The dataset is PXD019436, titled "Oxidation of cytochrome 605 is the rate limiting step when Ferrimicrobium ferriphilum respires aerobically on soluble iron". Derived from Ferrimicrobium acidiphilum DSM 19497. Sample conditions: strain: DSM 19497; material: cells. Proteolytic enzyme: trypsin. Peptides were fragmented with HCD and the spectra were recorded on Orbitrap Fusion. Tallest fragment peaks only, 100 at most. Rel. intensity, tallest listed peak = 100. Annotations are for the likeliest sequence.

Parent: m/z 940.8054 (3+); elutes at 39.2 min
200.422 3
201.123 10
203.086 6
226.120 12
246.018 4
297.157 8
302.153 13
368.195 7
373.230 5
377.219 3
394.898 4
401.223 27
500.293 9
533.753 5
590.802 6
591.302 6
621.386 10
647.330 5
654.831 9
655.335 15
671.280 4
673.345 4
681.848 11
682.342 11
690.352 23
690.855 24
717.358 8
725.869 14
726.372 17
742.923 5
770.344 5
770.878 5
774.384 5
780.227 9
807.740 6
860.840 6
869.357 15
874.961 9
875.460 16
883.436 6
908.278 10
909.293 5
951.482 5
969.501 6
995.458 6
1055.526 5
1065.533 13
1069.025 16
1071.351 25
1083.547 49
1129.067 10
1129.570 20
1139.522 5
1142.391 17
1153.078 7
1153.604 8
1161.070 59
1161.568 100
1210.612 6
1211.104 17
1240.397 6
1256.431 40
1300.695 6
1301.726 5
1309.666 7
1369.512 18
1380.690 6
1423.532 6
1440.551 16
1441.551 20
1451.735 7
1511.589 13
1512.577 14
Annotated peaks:
621.39 y5
1300.70 y11
1069.03 y19++
1161.07 y21++ +PS
1210.61 y22++ +V
1309.67 y24++ +VV
203.09 b2 +AM
302.15 b3 +V
401.22 b4 +V
500.29 b5 +V
1129.07 y21-CH4SO++
1139.52 b12-H2O
373.23 a4
1129.57 y21-CH4SO++ isotope
1161.57 y21++ isotope
1211.10 y22++ isotope
Possible identities:
* AMVVVPSPM(ox)GGDYTVYSSTQIPHVLR, probability 0.90
Molecular formula: C125H198N32O38S2
Calculated monoisotopic mass: 2819.3986 Da
Explained intensity: 34%
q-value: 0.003
Source protein: Carbon monoxide dehydrogenase large chain (cutL1, A0A0D8FW69)
Species: Ferrimicrobium acidiphilum
Precursor neutral mass: 2819.394 Da
Residues the ladder does not order: A1-M2, P6-S7, P8-V15, Y16-I21, P22-R26